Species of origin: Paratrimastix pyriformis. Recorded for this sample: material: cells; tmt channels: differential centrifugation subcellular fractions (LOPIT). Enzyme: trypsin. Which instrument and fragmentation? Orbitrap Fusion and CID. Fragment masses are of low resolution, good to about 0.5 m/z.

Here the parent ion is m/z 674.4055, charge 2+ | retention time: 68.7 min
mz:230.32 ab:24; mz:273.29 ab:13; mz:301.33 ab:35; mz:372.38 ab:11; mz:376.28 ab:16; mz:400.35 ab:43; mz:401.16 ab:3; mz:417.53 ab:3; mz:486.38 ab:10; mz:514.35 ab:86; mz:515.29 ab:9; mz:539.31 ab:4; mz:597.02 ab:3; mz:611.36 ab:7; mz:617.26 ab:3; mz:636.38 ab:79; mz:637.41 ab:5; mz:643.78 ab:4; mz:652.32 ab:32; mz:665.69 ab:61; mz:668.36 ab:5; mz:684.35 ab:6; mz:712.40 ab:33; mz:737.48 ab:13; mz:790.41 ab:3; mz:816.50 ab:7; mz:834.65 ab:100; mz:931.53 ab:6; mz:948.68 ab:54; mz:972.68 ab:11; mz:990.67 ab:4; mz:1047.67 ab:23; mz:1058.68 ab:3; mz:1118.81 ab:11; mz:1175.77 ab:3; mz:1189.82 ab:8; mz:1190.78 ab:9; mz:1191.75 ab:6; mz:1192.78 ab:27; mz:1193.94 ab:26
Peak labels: 273.29 is a1+ | 301.33 is b1+ | 372.38 is a2+ | 376.28 is y1+ | 400.35 is b2+ | 401.16 is b2+ M+1 | 486.38 is a3+ | 514.35 is b3+ | 515.29 is b3+ M+1 | 539.31 is y2+ | 611.36 is b4+ | 636.38 is y3+ | 637.41 is y3+ M+1 | 665.69 is precursor-H2O++ | 684.35 is a5+ | 712.40 is b5+ | 737.48 is y4+ | 816.50 is y5-H2O+ | 834.65 is y5+ | 931.53 is y6-NH3+ | 948.68 is y6+ | 972.68 is b7+ | 1047.67 is y7+
Shortlist: {"[TMT6plex]-AVNPTPYK[TMT6plex]": "99%"}
Error: +0.0 ppm; Explained intensity: 78%; Backbone bonds with an ion: 7 of 7; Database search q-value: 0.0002; Taxon: Paratrimastix pyriformis